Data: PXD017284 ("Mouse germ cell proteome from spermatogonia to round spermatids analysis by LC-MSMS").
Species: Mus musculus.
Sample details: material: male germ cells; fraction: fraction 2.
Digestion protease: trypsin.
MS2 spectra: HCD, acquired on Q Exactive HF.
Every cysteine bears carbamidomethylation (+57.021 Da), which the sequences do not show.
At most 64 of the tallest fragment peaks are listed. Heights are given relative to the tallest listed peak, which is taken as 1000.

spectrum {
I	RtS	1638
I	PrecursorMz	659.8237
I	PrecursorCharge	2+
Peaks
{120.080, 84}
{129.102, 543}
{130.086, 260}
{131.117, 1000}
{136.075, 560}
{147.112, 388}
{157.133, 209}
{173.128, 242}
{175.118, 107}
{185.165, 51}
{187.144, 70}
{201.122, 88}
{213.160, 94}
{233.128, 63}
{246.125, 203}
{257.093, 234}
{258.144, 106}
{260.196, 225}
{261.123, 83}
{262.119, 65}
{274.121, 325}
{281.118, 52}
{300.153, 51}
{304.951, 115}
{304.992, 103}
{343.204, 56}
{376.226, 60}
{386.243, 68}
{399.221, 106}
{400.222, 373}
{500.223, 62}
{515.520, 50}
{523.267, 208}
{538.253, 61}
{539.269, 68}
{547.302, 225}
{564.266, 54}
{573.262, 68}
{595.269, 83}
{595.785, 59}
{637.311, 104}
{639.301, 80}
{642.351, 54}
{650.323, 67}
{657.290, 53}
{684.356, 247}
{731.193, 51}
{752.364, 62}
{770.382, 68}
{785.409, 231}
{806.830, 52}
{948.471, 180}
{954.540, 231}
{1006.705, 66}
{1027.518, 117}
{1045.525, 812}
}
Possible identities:
1) LCPYTHGTLEK | 0.99
Modifications: only the fixed ones; Molecular formula: C58H91N15O18S; Theoretical neutral mass: 1317.6387 Da; Precursor mass error: -4.5 ppm; Intensity explained: 49%; Cleavages seen: 6 of 10; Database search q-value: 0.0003
Fragment matches: 147.112: y1, 547.302: y5, 684.356: y6, 785.409: y7, 948.471: y8, 1045.525: y9, 523.267: y9^2, 274.121: b2, 129.102: y1-H2O, 130.086: y1-NH3, 258.144: y2-H2O, 1027.518: y9-H2O, 246.125: a2, 233.128: internal-PY-CO, 261.123: internal-PY, 657.290: internal-PYTHGT, 136.075: Imm-Y